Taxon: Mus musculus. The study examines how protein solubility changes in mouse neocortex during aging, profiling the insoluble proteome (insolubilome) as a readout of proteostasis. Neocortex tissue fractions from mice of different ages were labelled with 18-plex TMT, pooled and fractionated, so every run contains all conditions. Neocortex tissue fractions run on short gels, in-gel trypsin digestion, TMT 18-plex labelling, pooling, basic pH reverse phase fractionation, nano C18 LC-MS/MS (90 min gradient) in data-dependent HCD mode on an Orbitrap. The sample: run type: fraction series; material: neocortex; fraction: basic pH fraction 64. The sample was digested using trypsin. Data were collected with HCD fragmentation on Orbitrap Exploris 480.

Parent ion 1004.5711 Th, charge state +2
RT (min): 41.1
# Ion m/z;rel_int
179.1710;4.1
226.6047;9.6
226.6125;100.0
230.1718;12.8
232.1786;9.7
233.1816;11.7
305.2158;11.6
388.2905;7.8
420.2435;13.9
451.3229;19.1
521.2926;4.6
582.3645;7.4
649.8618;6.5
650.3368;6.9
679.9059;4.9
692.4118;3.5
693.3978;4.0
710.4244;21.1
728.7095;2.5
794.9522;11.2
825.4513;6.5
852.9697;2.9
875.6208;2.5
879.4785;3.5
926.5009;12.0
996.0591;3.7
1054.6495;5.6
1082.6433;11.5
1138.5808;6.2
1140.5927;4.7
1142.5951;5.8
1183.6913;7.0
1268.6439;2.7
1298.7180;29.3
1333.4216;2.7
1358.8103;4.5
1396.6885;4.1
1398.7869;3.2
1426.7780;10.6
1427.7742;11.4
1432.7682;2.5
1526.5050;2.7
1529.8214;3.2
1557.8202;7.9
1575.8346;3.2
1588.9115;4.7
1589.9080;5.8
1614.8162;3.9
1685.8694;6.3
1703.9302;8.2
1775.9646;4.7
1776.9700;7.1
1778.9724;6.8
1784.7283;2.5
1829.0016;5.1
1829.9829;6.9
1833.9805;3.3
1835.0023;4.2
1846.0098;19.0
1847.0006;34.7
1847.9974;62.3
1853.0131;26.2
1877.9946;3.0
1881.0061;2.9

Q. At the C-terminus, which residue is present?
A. Lysine, K.

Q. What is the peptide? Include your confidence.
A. [+304.2071]-DTEK[+304.2071]TDQMK[+304.2071] [99%]

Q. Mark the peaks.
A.
mz,ion
305.2158,intact tag
420.2435,b1
451.3229,y1
521.2926,b2
582.3645,y2
649.8618,b6^2
650.3368,b3
679.9059,y6^2
692.4118,y3-H2O
693.3978,y3-NH3
710.4244,y3
794.9522,y8^2
825.4513,y4
926.5009,y5
996.0591,precursor-NH3^2
1054.6495,a4
1082.6433,b4
1183.6913,b5
1298.7180,b6
1358.8103,y6
1398.7869,a7
1426.7780,b7
1427.7742,b7 iso1
1529.8214,a8
1557.8202,b8
1588.9115,y8
1589.9080,y8 iso1

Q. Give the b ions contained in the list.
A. b1, b2, b3, b4, b5, b6, b7 and b8.

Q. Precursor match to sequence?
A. The theoretical value, m/z 1004.5637, yields a relative error of +7.4 ppm.

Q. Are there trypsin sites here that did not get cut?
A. 1 found, after K4.

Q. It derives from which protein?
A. Protein flightless-1 homolog (Flii, Q9JJ28), residues 866 to 874.